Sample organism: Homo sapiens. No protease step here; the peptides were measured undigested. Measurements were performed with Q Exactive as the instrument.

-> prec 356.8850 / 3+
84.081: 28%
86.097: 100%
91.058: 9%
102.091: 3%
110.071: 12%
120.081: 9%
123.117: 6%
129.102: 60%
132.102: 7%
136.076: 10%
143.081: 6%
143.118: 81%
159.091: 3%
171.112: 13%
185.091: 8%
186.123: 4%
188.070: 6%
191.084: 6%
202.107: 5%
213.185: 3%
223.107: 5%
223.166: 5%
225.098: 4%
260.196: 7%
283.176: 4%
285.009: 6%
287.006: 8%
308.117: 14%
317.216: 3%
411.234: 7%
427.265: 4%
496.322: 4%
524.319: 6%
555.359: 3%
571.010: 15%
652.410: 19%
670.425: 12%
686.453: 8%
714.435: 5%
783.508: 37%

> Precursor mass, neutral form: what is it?
1067.633 Da, the result of (m/z minus 1.00728) times 3.

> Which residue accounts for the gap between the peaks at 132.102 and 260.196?
The peaks are 128.094 apart, matching lysine (K) with residue mass 128.095.

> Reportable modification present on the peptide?
No.

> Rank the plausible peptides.
  GLDPGKQIKL | firm

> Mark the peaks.
  84.081 imm(K-NH3)
  86.097 imm(L/I)
  132.102 y1
  143.118 a2
  171.112 b2
  186.123 internal-GK
  260.196 y2
  283.176 internal-PGK
  411.234 internal-PGKQ
  427.265 internal-GKQI
  524.319 internal-PGKQI
  652.410 internal-PGKQIK
  686.453 y6
  783.508 y7

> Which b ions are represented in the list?
b2.